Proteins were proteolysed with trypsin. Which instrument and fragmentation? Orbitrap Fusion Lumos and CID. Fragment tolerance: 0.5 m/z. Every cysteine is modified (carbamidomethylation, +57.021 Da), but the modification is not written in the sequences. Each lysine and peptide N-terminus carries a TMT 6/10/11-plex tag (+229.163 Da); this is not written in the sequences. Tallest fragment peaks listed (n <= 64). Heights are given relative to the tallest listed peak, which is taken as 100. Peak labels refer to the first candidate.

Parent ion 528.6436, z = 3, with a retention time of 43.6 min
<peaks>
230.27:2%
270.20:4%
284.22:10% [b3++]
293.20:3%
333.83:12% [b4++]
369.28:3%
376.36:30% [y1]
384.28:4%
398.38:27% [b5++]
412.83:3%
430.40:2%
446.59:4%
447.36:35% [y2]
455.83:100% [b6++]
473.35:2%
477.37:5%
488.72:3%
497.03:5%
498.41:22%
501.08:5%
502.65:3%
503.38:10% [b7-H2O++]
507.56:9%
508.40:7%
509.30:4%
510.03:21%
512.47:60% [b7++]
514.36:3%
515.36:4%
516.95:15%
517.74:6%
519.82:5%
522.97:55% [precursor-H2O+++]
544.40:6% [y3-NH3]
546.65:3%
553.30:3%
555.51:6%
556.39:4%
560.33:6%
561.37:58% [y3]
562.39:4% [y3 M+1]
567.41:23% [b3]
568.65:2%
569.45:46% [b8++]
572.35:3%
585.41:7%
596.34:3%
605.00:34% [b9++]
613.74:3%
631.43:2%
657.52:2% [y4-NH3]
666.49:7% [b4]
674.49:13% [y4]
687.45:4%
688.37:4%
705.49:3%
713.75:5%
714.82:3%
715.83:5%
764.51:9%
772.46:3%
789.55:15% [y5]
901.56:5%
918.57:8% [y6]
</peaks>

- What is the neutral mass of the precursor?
  1582.909 Da [(m/z − 1.00728) × 3].

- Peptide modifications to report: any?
  No modification to report.

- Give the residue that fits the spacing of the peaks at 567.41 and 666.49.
  The gap amounts to 99.08; the matching residue is valine (V) at residue mass 99.07.

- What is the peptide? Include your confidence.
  {"VTHVEDLNAK": "secure, 99%"}

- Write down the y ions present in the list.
  y1, y2, y3, y4, y5 and y6.

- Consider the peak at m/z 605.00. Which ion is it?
  The peak at m/z 605.00 is the ion b9++, which here means the first 9 residues (VTHVEDLNA), charge 2+.